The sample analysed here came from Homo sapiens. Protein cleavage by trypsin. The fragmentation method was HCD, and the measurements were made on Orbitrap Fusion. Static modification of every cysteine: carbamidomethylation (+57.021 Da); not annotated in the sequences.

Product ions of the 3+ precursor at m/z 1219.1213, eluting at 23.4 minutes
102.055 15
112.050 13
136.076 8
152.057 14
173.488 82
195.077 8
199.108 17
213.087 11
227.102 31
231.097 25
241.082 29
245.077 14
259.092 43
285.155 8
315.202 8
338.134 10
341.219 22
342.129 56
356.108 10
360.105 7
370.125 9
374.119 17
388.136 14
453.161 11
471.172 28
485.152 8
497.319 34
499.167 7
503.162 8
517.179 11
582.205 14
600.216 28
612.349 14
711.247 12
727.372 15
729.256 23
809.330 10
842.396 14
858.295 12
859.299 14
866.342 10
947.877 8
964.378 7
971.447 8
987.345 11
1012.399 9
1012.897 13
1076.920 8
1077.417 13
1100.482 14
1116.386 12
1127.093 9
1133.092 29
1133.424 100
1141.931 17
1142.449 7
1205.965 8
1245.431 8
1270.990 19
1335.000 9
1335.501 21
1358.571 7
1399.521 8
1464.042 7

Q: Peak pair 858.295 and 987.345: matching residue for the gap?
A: A residue mass of 129.043, that of glutamate (E), matches the observed gap of 129.050.

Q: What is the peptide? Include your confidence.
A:
* EEPEDEEEEEEEEEYDEEEEEEDDDRPPK 98%

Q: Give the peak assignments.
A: [(341.22, "y3"), (497.32, "y4"), (612.35, "y5"), (727.37, "y6"), (842.40, "y7"), (971.45, "y8"), (1100.48, "y9"), (1358.57, "y11"), (866.34, "y14++"), (947.88, "y15++"), (1012.40, "y16++"), (1076.92, "y17++"), (1205.97, "y19++"), (1335.00, "y21++"), (1399.52, "y22++"), (1464.04, "y23++"), (1133.09, "y27+++"), (259.09, "b2"), (600.22, "b5"), (729.26, "b6"), (858.30, "b7"), (987.35, "b8"), (1116.39, "b9"), (1245.43, "b10"), (241.08, "b2-H2O"), (338.13, "b3-H2O"), (582.21, "b5-H2O"), (711.25, "b6-H2O"), (102.06, "a1"), (231.10, "a2"), (199.11, "int(EP-CO)"), (227.10, "int(EP)"), (245.08, "int(ED)"), (342.13, "int(PED)"), (356.11, "int(EDE-H2O)"), (360.11, "int(EDD)"), (370.13, "int(EEE-H2O)"), (374.12, "int(EDE)"), (388.14, "int(EEE)"), (471.17, "int(EPED)"), (503.16, "int(EDEE)"), (517.18, "int(EEEE)"), (136.08, "imm(Y)"), (1012.90, "y16++ isotope"), (1077.42, "y17++ isotope"), (1133.42, "y27+++ isotope"), (1335.50, "y21++ isotope")]